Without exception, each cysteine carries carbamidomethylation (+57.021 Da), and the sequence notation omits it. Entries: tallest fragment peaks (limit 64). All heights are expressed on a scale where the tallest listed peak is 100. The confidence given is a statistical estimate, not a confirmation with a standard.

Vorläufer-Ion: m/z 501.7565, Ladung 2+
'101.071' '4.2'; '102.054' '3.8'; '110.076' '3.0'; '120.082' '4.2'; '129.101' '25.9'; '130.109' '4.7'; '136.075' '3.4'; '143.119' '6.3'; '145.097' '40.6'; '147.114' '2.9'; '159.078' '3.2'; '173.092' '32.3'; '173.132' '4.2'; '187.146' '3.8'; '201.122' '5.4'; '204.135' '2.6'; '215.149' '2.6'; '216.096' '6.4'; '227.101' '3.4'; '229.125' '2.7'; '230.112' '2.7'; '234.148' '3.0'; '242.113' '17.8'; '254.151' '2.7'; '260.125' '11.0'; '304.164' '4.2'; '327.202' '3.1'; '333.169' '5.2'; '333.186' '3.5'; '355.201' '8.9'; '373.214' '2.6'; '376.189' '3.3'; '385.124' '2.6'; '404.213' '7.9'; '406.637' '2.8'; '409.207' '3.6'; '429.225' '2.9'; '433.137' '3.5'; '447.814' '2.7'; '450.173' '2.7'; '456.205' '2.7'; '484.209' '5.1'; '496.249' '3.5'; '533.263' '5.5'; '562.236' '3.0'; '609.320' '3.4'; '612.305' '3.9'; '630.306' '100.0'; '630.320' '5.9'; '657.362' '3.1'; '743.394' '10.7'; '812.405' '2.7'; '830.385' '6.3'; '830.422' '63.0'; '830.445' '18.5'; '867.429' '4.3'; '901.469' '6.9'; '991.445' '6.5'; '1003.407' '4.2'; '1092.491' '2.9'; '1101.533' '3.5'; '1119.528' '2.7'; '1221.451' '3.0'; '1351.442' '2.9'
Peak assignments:
y1	147.114
y4	404.213
y5	533.263
y6	630.306
y7	743.394
y8	830.422
y9	901.469
b2	173.092
b3	260.125
b4	373.214
y1-H2O	129.101
y6-H2O	612.305
y8-H2O	812.405
b3-H2O	242.113
b4-H2O	355.201
a2	145.097
int AS	159.078
int SL	201.122
E immonium	102.054
Possible peptides:
  TASLPEAGEK [0.99]
Monoisotopic mass: 1001.5029 Da
Precursor mass error: -4.5 ppm
Explained intensity: 66%
Bonds covered: 7 of 9
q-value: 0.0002
Measured neutral mass: 1001.498 Da
Stretches of unproven order: A7-E9

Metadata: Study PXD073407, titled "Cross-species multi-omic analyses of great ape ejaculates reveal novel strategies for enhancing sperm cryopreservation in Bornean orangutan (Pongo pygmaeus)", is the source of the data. Species in the dataset: Pan troglodytes and Pongo pygmaeus. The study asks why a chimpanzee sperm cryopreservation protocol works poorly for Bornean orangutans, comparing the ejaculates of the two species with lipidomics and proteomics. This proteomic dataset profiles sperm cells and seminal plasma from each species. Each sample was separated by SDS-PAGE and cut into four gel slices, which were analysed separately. Recorded for this sample: material: seminal plasma. The sample was digested using trypsin. MS used: Orbitrap Fusion.